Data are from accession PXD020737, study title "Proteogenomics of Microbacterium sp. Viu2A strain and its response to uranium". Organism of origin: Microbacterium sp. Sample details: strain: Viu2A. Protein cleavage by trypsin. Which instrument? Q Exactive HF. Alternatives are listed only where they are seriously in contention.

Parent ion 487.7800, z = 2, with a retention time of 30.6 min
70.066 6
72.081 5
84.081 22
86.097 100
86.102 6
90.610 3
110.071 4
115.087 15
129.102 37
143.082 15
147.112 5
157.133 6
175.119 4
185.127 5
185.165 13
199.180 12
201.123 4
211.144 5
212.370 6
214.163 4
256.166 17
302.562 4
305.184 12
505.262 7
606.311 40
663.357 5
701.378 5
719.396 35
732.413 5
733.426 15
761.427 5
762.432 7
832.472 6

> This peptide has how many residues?
10 residues.

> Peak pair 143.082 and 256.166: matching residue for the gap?
Gap: 113.084 | Match: leucine or isoleucine (L/I) | Residue mass: 113.084

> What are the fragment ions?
[(86.097, "imm L/I"), (606.311, "y6"), (129.102, "y1-H2O"), (719.396, "y7"), (84.081, "imm K-NH3"), (256.166, "b3"), (115.087, "a2"), (143.082, "b2"), (305.184, "y3"), (505.262, "y5"), (832.472, "y8"), (157.133, "AI-CO internal"), (185.127, "AI internal"), (147.112, "y1"), (701.378, "y7-H2O")]

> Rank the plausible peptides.
AAILTAEGTK, very strong

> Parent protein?
SPFH/Band 7/PHB domain protein (NMQ05_09130, A0ACD4BBE4, Microbacterium maritypicum), residues 195 to 204 (shared; other genes: 1).